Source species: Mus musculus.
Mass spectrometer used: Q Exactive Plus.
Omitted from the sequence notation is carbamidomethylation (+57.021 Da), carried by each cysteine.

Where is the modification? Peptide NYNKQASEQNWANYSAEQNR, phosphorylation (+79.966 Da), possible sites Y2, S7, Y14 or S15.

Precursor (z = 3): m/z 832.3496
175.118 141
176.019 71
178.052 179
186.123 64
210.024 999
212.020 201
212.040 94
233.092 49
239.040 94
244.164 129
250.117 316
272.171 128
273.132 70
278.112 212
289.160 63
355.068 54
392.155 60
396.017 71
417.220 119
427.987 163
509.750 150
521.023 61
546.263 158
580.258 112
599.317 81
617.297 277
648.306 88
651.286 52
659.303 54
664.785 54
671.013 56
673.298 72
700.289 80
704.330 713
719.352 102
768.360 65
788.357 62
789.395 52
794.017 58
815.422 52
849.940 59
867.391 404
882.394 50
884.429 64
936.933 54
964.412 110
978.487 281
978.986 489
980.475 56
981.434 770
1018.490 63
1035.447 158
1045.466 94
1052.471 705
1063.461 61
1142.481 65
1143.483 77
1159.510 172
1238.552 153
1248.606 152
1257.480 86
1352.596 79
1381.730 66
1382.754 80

Site assignment: S7 (NYNKQAS[Phospho]EQNWANYSAEQNR). ion(s): b2 at 278.112, b5 at 648.306 and b6 at 719.352 | fits: S7 | does not fit: Y2. The fragment evidence, y7 at 867.391, y8 at 981.434 and y10 at 1238.552, agrees with S7 but not with Y14. The assignment to S7 agrees with y6 at 704.330, y7 at 867.391 and y8 at 981.434, while the assignment to S15 does not.

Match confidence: very strong
Labelled peaks:
y8 981.434
y6 704.330
y9 1052.471
y7 867.391
a2 250.117
y5 617.297
b2 278.112
b10-H3PO4 1159.510
y9-NH3 1035.447
y4 546.263
y10 1238.552
y1 175.118
y3 417.220
b10-H3PO4²⁺ 580.258
y8-NH3 964.412
b6 719.352
internal-AS[Phospho] 239.040
b9-H3PO4 1045.466
b5 648.306
b10 1257.480
y11 1352.596
b11-H3PO4²⁺ 673.298
y2 289.160
b7-H3PO4 788.357
b3 392.155